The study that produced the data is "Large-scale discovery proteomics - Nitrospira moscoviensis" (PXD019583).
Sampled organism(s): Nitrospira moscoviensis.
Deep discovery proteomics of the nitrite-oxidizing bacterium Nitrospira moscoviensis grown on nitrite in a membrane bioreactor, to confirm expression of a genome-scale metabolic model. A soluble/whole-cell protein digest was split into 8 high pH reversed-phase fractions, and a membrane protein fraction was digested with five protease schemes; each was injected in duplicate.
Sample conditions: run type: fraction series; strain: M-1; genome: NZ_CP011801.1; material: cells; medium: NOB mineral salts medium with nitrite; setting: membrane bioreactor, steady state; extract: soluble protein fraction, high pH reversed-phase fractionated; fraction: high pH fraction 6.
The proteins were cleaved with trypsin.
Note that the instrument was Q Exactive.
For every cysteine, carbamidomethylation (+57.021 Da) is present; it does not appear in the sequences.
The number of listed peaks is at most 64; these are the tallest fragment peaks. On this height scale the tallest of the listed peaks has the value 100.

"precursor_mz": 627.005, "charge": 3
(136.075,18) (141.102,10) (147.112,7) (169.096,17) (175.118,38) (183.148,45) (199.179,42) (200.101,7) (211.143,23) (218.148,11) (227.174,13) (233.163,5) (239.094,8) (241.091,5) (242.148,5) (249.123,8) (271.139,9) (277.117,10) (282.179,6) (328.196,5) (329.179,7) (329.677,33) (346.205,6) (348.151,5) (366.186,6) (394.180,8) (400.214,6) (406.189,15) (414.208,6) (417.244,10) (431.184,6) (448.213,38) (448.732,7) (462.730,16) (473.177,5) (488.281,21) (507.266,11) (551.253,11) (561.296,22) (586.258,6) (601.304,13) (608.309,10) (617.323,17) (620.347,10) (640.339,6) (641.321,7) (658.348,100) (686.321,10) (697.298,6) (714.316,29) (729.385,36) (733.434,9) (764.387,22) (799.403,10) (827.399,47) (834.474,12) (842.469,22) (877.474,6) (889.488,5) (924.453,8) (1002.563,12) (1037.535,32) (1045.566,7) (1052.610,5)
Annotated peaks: y_1+ +R = 175.118 | y_4+ +GTD = 448.213 | y_5+ +I = 561.296 | y_6+ +P = 658.348 | y_6++ = 329.677 | y_7+ +A = 729.385 | y_8+ +I = 842.469 | y_10+ +PI = 1052.610 | b_2+ +LQ = 242.148 | b_5+ +GDH = 551.253 | b_6+ +Y = 714.316 | b_7+ +I = 827.399 | b_7++ = 414.208 | b_8+ +P = 924.453 | b_8++ = 462.730 | b_9+ +I = 1037.535 | y_4-NH3+ = 431.184 | y_6-H2O+ = 640.339 | y_6-NH3+ = 641.321 | a_6+ = 686.321 | a_7+ = 799.403 | internal-AP-CO = 141.102 | internal-AP = 169.096 | internal-IP-CO = 183.148 | internal-IP = 211.143 | internal-IAP = 282.179 | internal-GDHY = 473.177 | immonium Y = 136.075
Peptide: LQGDHYIPIIAPIGTDR, very high, 99%
Modifications: none | Calculated monoisotopic mass: 1877.9999 Da | Bonds covered: 11 of 16 | Taxon: Nitrospira moscoviensis | Observed mass: 1877.993 Da | Residues whose order the peaks leave open: L1-Q2, G3-H5, G14-D16
Likely co-fragmented peptide: LLAANHLTPAIFEAAQAK (3+, m/z 627.02): y_1+ = 147.112 | y_2+ = 218.148 | b_2+ = 227.174 | y_3+ = 346.205 | y_4+ = 417.244 | y_5+ = 488.281 | y_6+ = 617.323 | b_6+ = 620.347 | b_7+ = 733.434 | y_7+ = 764.387 | b_8+ = 834.474 | y_8+ = 877.474 | b_10+ = 1002.563 | y_10+ = 1045.566